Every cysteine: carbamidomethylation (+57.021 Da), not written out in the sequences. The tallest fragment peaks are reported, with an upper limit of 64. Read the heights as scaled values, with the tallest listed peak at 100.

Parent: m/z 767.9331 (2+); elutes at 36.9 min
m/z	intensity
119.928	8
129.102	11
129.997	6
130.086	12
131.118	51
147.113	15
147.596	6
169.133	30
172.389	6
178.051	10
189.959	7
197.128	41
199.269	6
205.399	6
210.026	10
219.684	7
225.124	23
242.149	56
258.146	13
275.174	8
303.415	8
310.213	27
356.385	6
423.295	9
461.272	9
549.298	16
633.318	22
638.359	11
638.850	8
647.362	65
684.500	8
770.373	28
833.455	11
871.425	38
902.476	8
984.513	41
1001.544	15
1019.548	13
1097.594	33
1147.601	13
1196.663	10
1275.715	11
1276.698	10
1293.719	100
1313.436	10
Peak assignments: y1 = 147.113, y2 = 275.174, y4 = 461.272, y6 = 633.318, y7 = 770.373, y8 = 871.425, y9 = 984.513, y10 = 1097.594, y10^2 = 549.298, y11 = 1196.663, y12 = 1293.719, y12^2 = 647.362, b2 = 242.149, y1-18 = 129.102, y1-17 = 130.086, y2-17 = 258.146, y12-18 = 1275.715, y12-17 = 1276.698, y12-18^2 = 638.359, y12-17^2 = 638.850, b2-17 = 225.124, internal PV-28 = 169.133, internal PV = 197.128, internal PVL = 310.213, internal PVLL = 423.295
Peptide call: LQPVLLTHGDSVQK, probability 99%
Elemental formula: C68H115N19O21; Precursor error: +0.1 ppm; Observed mass: 1533.852 Da

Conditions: The digestion used trypsin. For these measurements the instrument was Q Exactive and fragmentation was done by HCD.